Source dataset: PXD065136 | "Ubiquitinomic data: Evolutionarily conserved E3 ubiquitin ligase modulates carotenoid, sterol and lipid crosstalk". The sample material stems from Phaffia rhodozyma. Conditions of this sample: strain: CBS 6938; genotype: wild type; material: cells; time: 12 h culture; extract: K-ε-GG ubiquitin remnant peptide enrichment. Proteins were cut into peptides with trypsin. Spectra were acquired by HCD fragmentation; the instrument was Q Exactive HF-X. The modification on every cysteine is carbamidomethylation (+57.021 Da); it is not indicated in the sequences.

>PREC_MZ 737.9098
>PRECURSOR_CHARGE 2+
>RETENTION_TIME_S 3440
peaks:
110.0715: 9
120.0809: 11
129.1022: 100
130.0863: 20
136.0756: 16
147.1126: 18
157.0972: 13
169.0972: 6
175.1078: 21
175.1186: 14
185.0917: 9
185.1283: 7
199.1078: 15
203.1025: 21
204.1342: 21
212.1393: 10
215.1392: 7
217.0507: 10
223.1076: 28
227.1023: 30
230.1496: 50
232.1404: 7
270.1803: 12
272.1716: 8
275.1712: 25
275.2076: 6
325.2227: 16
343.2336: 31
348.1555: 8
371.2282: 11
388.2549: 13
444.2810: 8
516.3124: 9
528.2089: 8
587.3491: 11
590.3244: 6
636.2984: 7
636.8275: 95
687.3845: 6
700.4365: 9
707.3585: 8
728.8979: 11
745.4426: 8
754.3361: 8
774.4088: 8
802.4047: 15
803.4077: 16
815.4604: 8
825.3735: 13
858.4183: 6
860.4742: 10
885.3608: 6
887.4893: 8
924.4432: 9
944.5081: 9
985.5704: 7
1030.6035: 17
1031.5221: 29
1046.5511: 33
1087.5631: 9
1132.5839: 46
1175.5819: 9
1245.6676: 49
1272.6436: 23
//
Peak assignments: y1+ at 147.1126; y2+ at 204.1342; y3+ at 275.1712; y4+ at 388.2549; y5+ at 516.3124; y6+ at 587.3491; y7+ at 700.4365; y8+ at 815.4604; y9+ at 944.5081; y11+ at 1132.5839; y12+ at 1245.6676; y13++ at 687.3845; b2+ at 230.1496; b3+ at 343.2336; b4+ at 444.2810; b10+ at 1087.5631; y1-H2O+ at 129.1022; y1-NH3+ at 130.0863; y4-NH3+ at 371.2282; b2-H2O+ at 212.1393; b3-H2O+ at 325.2227; precursor-H2O++ at 728.8979
Proposed peptide: TKLTSEDLAQIAGK
Estimated probability: 0.99
Chemical formula: C63H111N17O23 | Calculated mass: 1473.8039 Da | Precursor mass error: +0.8 ppm | Explained intensity: 45% | Bonds covered: 13 of 13 | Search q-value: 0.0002 | Protein's organism: Phaffia rhodozyma | Order not shown by the fragments: none